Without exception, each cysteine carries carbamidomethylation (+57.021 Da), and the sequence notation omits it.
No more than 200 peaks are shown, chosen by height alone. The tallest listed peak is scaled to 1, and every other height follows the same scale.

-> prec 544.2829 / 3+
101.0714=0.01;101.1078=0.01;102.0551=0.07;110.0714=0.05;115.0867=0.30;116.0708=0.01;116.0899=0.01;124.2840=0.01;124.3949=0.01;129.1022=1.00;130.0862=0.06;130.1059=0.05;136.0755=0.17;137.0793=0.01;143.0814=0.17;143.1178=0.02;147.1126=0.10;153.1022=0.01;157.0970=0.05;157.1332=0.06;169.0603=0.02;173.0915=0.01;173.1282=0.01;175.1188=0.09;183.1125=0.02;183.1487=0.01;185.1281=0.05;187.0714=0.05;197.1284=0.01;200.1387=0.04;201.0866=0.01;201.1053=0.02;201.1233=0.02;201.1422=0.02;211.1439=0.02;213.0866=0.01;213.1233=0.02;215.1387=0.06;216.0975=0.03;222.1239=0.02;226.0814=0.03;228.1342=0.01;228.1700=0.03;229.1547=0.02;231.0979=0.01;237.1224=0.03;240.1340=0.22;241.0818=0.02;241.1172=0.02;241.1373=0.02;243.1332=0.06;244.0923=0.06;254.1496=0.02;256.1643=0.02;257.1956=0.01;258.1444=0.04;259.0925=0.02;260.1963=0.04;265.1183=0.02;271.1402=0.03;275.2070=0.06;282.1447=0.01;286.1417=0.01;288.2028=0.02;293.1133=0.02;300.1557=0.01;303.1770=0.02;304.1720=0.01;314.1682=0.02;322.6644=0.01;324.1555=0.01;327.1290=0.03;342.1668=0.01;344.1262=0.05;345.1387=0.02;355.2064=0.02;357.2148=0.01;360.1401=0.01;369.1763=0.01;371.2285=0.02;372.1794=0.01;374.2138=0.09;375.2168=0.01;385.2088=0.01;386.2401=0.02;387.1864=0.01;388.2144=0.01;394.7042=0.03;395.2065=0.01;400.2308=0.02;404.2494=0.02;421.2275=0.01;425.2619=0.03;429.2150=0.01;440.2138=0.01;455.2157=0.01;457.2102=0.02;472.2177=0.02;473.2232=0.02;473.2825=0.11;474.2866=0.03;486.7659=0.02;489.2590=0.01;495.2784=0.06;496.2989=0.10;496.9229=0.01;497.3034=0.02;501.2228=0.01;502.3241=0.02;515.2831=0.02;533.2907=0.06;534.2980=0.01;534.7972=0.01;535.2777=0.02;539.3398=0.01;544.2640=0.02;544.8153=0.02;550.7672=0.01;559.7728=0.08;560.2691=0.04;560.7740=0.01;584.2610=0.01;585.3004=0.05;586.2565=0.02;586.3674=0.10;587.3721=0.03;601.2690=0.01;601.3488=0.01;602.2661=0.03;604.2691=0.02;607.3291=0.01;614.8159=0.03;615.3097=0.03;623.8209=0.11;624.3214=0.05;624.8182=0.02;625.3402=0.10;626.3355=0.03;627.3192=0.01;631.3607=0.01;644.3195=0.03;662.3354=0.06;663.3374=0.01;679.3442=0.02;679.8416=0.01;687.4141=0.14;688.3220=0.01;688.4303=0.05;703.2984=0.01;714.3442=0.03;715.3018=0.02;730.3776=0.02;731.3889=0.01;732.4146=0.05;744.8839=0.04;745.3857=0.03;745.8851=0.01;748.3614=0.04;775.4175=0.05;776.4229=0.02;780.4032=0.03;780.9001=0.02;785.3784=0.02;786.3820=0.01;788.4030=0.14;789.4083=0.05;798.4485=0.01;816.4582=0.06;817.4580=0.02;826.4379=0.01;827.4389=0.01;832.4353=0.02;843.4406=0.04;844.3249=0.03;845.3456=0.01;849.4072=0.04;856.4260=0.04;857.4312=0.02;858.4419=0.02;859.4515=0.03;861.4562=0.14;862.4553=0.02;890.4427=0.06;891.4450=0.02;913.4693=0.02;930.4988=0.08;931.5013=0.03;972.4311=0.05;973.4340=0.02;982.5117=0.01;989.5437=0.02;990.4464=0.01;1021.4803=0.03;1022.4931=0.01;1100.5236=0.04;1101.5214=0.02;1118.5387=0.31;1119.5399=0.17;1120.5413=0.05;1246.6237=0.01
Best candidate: AALEKPMDLEEEKK (almost certain, 99%)
Mods: none; Precursor error: -0.9 ppm; Bond coverage: 13 of 13; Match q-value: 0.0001; Protein match: Calmegin (CLGN, O14967); Neutral mass: 1629.827 Da
Peak assignments: {"101.1078": "imm. K", "102.0551": "imm. E", "115.0867": "a2", "116.0899": "a2 M+1", "129.1022": "y1-18", "130.0862": "y1-17", "130.1059": "y1-18 M+1", "143.0814": "b2", "147.1126": "y1", "228.1700": "a3", "256.1643": "b3", "257.1956": "y2-18", "258.1444": "y4-18(2+)", "275.2070": "y2", "314.1682": "int(ALE)", "322.6644": "y5-18(2+)", "344.1262": "int(PMD)", "357.2148": "a4", "369.1763": "int(EEK-18)", "371.2285": "int(LEK)", "385.2088": "b4", "386.2401": "y3-18", "387.1864": "int(EEK)", "388.2144": "y6(2+)", "404.2494": "y3", "457.2102": "int(PMDL)", "496.9229": "y12(3+)", "515.2831": "y4-18", "533.2907": "y4", "534.2980": "y4 M+1", "550.7672": "y9-18(2+)", "559.7728": "y9(2+)", "560.2691": "y9(2+) M+1", "560.7740": "y9(2+) M+2", "586.2565": "int(PMDLE)", "614.8159": "y10-18(2+)", "615.3097": "y10-17(2+)", "623.8209": "y10(2+)", "624.3214": "y10(2+) M+1", "624.8182": "y10(2+) M+2", "644.3195": "y5-18", "662.3354": "y5", "663.3374": "y5 M+1", "744.8839": "y12(2+)", "745.3857": "y12(2+) M+1", "745.8851": "y12(2+) M+2", "775.4175": "y6", "776.4229": "y6 M+1", "780.4032": "y13(2+)", "780.9001": "y13(2+) M+1", "856.4260": "b8", "857.4312": "b8 M+1", "858.4419": "b8 M+2", "890.4427": "y7", "891.4450": "y7 M+1", "1021.4803": "y8", "1100.5236": "y9-18", "1101.5214": "y9-18 M+1", "1118.5387": "y9", "1119.5399": "y9 M+1", "1120.5413": "y9 M+2", "1246.6237": "y10"}

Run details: Organism(s): Homo sapiens. Experimental condition: strain: VCaP; material: prostate cancer cell line. The proteins underwent trypsin digestion. The fragmentation method was HCD, and the measurements were made on Q Exactive Plus.